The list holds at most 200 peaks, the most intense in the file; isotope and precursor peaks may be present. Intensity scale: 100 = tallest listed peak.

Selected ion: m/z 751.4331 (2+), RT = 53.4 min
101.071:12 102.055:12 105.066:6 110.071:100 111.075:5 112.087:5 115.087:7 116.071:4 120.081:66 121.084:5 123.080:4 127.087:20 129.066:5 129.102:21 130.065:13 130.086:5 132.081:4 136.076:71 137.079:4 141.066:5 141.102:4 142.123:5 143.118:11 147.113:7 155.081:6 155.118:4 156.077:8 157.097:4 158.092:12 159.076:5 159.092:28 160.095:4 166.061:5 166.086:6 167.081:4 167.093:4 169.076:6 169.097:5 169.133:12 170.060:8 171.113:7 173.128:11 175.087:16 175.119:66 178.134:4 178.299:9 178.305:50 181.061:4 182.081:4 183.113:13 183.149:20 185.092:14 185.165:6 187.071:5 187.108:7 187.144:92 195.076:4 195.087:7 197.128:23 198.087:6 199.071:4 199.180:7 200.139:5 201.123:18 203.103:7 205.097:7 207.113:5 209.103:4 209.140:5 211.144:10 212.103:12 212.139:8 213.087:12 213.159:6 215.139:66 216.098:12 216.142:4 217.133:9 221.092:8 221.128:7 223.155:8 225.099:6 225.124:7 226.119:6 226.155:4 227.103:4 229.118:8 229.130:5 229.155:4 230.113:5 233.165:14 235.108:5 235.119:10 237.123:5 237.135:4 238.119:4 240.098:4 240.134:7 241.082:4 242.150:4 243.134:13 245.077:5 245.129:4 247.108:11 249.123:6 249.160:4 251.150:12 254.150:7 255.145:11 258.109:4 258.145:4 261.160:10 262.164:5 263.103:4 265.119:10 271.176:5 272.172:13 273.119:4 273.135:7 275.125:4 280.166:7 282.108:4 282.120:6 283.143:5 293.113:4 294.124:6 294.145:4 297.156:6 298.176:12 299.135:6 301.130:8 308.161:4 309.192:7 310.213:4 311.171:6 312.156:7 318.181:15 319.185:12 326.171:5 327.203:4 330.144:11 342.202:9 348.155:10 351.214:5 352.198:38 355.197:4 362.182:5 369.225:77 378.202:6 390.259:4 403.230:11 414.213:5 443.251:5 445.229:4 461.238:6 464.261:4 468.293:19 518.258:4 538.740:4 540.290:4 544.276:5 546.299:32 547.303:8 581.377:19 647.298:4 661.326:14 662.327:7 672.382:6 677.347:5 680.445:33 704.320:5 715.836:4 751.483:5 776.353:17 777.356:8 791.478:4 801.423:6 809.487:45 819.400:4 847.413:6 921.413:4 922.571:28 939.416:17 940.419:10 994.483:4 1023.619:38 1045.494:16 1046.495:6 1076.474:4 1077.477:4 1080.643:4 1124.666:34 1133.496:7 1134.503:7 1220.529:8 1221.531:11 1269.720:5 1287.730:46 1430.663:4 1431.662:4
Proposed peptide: TIYTTIEVLVPPR
Estimated probability: 99%
Not ruled out: n/a
Chemical formula: C70H116N16O20
Precursor error: -2.4 ppm
Share of listed intensity explained: 41%
Species: Scylla paramamosain
Measured neutral mass: 1500.852 Da
Labelled peaks: y1 = 175.119, y2 = 272.172, y3 = 369.225, y4 = 468.293, y5 = 581.377, y6 = 680.445, y7 = 809.487, y8 = 922.571, y9 = 1023.619, y10 = 1124.666, y11 = 1287.730, b2 = 215.139, b3 = 378.202, y1-NH3 = 158.092, y2-NH3 = 255.145, y3-H2O = 351.214, y3-NH3 = 352.198, y7-H2O = 791.478, y11-H2O = 1269.720, b2-H2O = 197.128, b4-H2O = 461.238, a2 = 187.144, int. TT-H2O = 185.092, int. VL-CO = 185.165, int. EV-CO = 201.123, int. TT = 203.103, int. VL = 213.159, int. IE-H2O = 225.124, int. EV = 229.118, int. YT-CO = 237.123, int. IE = 243.134, int. YT-H2O = 247.108, int. YT = 265.119, int. LVP = 310.213, int. IEV = 342.202, int. TIEV = 443.251, int. TTIE = 445.229, imm. E = 102.055, imm. R-NH3 = 112.087, imm. Y = 136.076, imm. Y M+1 = 137.079, b2 M+1 = 216.142

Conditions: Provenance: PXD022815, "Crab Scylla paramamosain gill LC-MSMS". Source organism: Scylla paramamosain. Digested with trypsin. Tandem mass spectra were obtained on Orbitrap Fusion Lumos by means of HCD fragmentation.